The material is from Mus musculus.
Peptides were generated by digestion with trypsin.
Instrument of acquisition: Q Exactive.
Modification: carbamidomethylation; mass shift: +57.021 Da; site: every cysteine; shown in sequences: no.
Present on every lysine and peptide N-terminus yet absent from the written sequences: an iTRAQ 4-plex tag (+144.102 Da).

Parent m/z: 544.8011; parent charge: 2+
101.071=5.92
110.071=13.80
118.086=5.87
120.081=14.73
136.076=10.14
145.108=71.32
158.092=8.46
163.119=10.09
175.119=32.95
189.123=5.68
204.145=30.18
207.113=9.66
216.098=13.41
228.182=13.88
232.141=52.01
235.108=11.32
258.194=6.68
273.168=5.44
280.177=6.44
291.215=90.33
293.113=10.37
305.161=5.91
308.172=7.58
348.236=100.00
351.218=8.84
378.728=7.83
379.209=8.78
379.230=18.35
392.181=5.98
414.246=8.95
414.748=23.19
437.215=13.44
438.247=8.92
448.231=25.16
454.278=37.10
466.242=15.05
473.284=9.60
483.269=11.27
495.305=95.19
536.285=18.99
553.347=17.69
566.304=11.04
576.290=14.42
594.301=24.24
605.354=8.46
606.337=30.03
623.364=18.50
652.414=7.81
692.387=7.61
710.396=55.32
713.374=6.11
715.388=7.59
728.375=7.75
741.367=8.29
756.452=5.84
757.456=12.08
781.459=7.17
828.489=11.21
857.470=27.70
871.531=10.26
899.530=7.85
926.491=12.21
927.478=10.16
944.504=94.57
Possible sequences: {"SFSQFGK": 0.99}
Calculated monoisotopic mass: 1087.5906 Da
Matched intensity: 62%
Residues the ladder does not order: none
Assigned peaks: y2 (348.236), y3 (495.305), y1 (291.215), tag ion (145.108), y5 (710.396), b1 (232.141), a1 (204.145), y4-NH3 (606.337), y6 (857.470), b3-H2O (448.231), b4 (594.301), prec-NH3²⁺ (536.285), y4 (623.364), b3 (466.242), imm(F) (120.081), b4-H2O (576.290), internal-SQ (216.098), internal-FS (235.108), a4 (566.304), internal-FS-CO (207.113), a3 (438.247), a2 (351.218), b2 (379.209), y4-H2O (605.354), b5 (741.367), y5-H2O (692.387), a5 (713.374), imm(Q) (101.071)